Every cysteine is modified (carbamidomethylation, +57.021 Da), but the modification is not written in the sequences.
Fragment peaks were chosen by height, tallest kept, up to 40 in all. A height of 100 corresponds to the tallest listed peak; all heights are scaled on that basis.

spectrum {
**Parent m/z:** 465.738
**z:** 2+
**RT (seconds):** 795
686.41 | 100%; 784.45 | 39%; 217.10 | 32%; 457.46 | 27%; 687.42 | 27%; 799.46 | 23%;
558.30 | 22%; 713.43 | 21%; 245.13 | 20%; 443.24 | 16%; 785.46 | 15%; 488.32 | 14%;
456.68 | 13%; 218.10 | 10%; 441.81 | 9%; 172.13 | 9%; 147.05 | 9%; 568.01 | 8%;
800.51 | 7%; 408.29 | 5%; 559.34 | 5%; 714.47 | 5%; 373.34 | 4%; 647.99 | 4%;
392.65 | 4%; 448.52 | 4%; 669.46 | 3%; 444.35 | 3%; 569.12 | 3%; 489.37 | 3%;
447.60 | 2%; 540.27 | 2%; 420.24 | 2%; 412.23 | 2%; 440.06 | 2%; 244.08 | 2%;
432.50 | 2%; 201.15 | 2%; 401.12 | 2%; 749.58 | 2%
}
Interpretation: MLKDPQAQ [0.99]
Modified residues: none
Share of listed intensity explained: 79%
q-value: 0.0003
Precursor neutral mass: 929.461 Da
Stretches of unproven order: P5-Q6
Identified fragments: 686.41: y6, 784.45: b7, 217.10: a2, 687.42: y6 13C, 799.46: y7, 558.30: y5, 713.43: b6, 245.13: b2, 443.24: y4, 785.46: b7 13C, 488.32: b4, 456.68: precursor-H2O++, 147.05: y1, 800.51: y7 13C, 559.34: y5 13C, 714.47: b6 13C, 373.34: b3, 669.46: y6-NH3, 444.35: y4 13C, 489.37: b4 13C, 540.27: y5-H2O, 201.15: y2-NH3

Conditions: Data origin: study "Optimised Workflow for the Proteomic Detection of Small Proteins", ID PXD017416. The sample was taken from Bacillus subtilis subsp. subtilis str. 168. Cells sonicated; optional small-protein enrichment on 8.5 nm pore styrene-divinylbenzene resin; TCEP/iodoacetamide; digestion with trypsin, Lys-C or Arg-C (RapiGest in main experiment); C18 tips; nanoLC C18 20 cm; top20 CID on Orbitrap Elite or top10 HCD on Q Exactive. Conditions of this sample: strain: 168 trp+; material: cells (intracellular proteins); extract: Arg-C digest; method: LTQ Orbitrap Elite, CID. Digest: trypsin. Fragmentation was carried out by CID. Low-resolution MS/MS; allow 0.5 m/z on fragment masses.